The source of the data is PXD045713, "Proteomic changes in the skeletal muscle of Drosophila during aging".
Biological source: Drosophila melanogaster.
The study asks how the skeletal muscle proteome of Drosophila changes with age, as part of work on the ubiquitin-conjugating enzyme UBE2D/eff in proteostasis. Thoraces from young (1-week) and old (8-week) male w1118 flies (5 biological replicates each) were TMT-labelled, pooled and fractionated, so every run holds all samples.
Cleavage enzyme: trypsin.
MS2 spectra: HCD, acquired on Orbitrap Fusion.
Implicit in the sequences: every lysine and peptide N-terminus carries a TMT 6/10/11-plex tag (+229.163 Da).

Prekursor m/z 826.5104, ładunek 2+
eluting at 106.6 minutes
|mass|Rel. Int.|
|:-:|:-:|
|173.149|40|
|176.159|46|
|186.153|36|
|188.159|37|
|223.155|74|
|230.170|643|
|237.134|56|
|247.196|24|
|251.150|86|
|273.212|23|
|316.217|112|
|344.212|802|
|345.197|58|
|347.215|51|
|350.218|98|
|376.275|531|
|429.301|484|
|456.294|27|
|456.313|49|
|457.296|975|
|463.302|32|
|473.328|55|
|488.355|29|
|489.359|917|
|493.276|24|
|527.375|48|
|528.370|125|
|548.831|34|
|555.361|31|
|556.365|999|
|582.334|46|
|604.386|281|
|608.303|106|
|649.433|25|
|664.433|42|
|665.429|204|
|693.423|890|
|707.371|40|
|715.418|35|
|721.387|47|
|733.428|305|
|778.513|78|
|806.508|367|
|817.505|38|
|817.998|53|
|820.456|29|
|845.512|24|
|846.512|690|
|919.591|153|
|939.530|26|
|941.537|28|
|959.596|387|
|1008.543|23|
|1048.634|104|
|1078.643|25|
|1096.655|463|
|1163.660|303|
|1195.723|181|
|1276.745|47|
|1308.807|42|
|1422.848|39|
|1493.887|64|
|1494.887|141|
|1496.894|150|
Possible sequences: {"NIVHILEDIK": "high"}
Modifications: only the fixed ones | Elemental formula: C70[13C]8H132N16[15N]2O20 | Monoisotopic mass: 1651.0074 Da | Error: -0.7 ppm | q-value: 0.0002 | Residues whose order the peaks leave open: none
Explained peaks: {"int. HI-CO": 223.16, "whole tag": 230.17, "int. VH": 237.13, "int. HI": 251.15, "a1": 316.22, "b1": 344.21, "int. IVH": 350.22, "y1": 376.28, "a2": 429.30, "b2": 457.30, "int. IVHI": 463.30, "y2": 489.36, "int. HILE": 493.28, "a3": 528.37, "y7^2+": 548.83, "b3": 556.37, "b8^2+": 582.33, "y3": 604.39, "a4": 665.43, "b4": 693.42, "y4-H2O": 715.42, "y4": 733.43, "a5": 778.51, "b5": 806.51, "prec-H2O^2+": 817.51, "prec-NH3^2+": 818.00, "y5": 846.51, "b6": 919.59, "y6": 959.60, "b7": 1048.63, "y7-H2O": 1078.64, "y7": 1096.66, "b8": 1163.66, "y8": 1195.72, "b9": 1276.75, "y9": 1308.81}